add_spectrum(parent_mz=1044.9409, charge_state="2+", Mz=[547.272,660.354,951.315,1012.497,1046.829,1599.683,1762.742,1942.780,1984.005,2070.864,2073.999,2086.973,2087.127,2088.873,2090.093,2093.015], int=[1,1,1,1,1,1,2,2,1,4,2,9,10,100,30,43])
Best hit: YYYC[Carbamidomethyl]DADGHFHLIDGDK
Est. probability: 90%
Modified residues: carbamidomethylation on C4
Molecular formula: C94H125N23O30S
Theoretical neutral mass: 2087.8683 Da
Precursor mass error: -0.5 ppm
Cleavages seen: 6 of 16
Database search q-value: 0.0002
Protein match: Phosphoacetylglucosamine mutase (Pgm3, Q9CYR6)
Protein positions: 284-300
Measured neutral mass: 2087.867 Da
Specificity: one end was not made by the enzyme
Residues whose order the peaks leave open: C4-D7, G8-H11, I13-D16
Peak annotations: {"2088.873": "parent", "1762.742": "y15", "1942.780": "b16", "1599.683": "y14", "547.272": "y5", "660.354": "y6", "951.315": "b7"}

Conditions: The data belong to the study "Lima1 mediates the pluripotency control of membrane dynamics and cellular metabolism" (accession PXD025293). The sample under study is from Mus musculus. Conditions of this sample: treatment: proximity-dependent biotinylation of Lima1 interactors; extract: anti-biotin antibody enrichment of biotinylated peptides. Cleaved with trypsin. The measurements were made on timsTOF Pro. Fragments with a clear isotope pattern were recalculated as singly charged ions.